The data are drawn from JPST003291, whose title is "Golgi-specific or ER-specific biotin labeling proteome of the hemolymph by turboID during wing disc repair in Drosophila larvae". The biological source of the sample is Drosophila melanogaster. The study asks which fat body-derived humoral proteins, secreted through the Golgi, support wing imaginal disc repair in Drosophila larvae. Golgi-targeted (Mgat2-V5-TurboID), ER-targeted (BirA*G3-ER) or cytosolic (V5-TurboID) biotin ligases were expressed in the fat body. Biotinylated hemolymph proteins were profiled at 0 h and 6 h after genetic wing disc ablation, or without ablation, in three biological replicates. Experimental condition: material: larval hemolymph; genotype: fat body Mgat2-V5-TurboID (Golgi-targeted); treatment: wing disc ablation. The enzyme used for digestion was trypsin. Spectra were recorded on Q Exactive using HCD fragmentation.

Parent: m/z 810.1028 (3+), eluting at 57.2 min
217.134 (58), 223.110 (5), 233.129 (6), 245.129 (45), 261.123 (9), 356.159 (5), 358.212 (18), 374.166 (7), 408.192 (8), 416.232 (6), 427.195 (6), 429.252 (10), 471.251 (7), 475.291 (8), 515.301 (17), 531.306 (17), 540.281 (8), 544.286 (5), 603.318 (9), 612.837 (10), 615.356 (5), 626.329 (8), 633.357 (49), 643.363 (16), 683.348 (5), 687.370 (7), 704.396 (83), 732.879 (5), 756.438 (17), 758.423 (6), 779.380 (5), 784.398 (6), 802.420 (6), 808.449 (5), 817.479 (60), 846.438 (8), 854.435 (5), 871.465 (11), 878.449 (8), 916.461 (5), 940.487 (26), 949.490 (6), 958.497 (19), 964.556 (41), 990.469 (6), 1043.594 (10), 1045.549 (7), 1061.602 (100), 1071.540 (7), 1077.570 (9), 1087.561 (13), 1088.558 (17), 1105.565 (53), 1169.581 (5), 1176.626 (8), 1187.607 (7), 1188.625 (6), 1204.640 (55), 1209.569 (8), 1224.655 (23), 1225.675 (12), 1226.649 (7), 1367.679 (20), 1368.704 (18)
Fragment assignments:
475.291  y(4)
633.357  y(6)
704.396  y(7)
817.479  y(8)
964.556  y(9)
1061.602  y(10)
531.306  y(10)(2+)
1224.655  y(11)
612.837  y(11)(2+)
416.232  b(3)
515.301  b(4)
643.363  b(5)
756.438  b(6)
871.465  b(7)
958.497  b(8)
1105.565  b(9)
1204.640  b(10)
1367.679  b(11)
732.879  b(12)(2+)
615.356  y(6)-H2O
687.370  y(7)-NH3
1043.594  y(10)-H2O
626.329  b(5)-NH3
854.435  b(7)-NH3
940.487  b(8)-H2O
1087.561  b(9)-H2O
1088.558  b(9)-NH3
544.286  b(9)-H2O(2+)
1187.607  b(10)-NH3
1077.570  a(9)
217.134  int(PF-CO)
233.129  int(YP-CO)
245.129  int(PF)
261.123  int(YP)
358.212  int(PFI)
374.166  int(GTNT)
408.192  int(YPF)
429.252  int(PFIA)
Candidate: (+26)-KNFVQIDSFVYPFIAGTNTIK
Assignment confidence: fair, 70%
Lower-ranked matches: n/a
Neutral mass: 2427.287 Da